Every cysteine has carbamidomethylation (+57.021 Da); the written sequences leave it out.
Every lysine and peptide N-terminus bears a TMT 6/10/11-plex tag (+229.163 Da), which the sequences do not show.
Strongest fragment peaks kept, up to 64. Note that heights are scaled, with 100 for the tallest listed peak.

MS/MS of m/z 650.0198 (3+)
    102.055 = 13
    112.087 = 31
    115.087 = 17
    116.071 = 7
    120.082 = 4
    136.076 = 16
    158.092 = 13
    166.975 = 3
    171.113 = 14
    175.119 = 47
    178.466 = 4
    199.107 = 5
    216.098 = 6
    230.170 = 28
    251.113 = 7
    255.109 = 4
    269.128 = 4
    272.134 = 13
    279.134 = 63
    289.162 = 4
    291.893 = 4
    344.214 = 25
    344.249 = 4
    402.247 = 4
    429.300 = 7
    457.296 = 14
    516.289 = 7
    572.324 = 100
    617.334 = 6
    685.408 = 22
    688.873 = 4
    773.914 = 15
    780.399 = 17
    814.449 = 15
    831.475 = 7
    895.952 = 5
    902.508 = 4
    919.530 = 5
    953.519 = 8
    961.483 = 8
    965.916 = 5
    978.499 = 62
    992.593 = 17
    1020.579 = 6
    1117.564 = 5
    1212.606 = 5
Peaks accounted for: 175.119 (y1) | 289.162 (y2) | 402.247 (y3) | 516.289 (y4) | 617.334 (y5) | 780.399 (y6) | 978.499 (y8) | 688.873 (y11++) | 344.214 (b1) | 457.296 (b2) | 572.324 (b3) | 685.408 (b4) | 814.449 (b5) | 773.914 (b11++) | 158.092 (y1-NH3) | 272.134 (y2-NH3) | 961.483 (y8-NH3) | 1117.564 (y9-NH3) | 953.519 (b6-NH3) | 429.300 (a2) | 171.113 (PT-CO internal) | 199.107 (PT internal) | 216.098 (TN internal) | 102.055 (imm. E) | 112.087 (imm. R-NH3) | 136.076 (imm. Y) | 230.170 (cleaved tag)
Matches: {"NLDIERPTYTNLNR": 0.99}
PTMs: only the fixed ones; Elemental formula: C81[13C]4H139N24[15N]O27; Observed mass: 1947.038 Da; Order taken from the database: P7-T8

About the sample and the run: Sample organism: Homo sapiens. Sample details: material: lysate mix of HEK293, K-562, HepG2 cells and placenta; method: kinobeads pull-down, TMT labelled. The protease here was trypsin.